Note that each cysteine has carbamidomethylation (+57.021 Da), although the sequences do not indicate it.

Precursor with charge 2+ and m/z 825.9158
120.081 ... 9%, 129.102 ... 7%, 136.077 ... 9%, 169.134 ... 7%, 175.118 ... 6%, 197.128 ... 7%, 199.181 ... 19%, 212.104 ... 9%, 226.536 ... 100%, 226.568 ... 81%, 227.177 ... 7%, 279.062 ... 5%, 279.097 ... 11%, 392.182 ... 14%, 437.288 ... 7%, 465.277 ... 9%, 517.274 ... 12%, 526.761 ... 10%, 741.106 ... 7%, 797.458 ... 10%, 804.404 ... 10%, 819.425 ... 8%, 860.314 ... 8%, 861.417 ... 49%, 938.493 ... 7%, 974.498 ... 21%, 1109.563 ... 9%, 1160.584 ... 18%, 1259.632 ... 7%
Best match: YDIVWIGGGSGGVAGSR [good, 90%]
Modified residues: none; Molecular formula: C73H111N21O23; Bonds covered: 7 of 16; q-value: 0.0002; Observed mass: 1649.817 Da
Peaks accounted for:
ion	m/z
imm(Y)	136.077
y1	175.118
b2	279.097
b3	392.182
y10	804.404
y11	861.417
y12	974.498
y13	1160.584
y14	1259.632

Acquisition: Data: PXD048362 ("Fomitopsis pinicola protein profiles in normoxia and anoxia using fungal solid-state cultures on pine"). The material is from Fomitopsis pinicola. Digest: trypsin. The peptides were measured on Orbitrap Exploris 480.